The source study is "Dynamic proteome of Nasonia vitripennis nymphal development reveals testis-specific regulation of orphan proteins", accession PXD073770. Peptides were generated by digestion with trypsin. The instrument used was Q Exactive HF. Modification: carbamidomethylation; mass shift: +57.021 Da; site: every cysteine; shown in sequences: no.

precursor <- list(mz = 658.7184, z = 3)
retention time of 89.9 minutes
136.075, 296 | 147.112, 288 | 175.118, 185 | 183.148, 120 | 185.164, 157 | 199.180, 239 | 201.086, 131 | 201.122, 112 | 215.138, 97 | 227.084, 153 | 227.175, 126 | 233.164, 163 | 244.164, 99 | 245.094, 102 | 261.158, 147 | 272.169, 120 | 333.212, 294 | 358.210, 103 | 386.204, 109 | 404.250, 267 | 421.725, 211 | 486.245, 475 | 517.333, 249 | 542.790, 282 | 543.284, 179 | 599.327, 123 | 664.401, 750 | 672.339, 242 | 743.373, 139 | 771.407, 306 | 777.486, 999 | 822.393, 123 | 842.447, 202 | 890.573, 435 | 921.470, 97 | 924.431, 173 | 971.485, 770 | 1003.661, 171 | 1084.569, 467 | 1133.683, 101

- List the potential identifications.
  M(ox)GKPIEVAELILFLASVK (99%)

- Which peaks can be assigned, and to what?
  [(147.11, "y1"), (199.18, "int. LI-CO"), (201.09, "int. AE"), (227.18, "int. LI"), (233.16, "int. LF-CO"), (261.16, "int. LF"), (333.21, "y3"), (386.20, "b7++"), (404.25, "y4"), (421.73, "b8++"), (486.25, "b9++"), (517.33, "y5"), (542.79, "b10++"), (599.33, "b11++"), (664.40, "y6"), (672.34, "b6"), (771.41, "b7"), (777.49, "y7"), (842.45, "b8"), (890.57, "y8"), (971.49, "b9"), (1003.66, "y9"), (1084.57, "b10")]

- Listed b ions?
  b6, b7, b8, b9, b10 and b11.

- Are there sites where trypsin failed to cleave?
  No missed cleavages.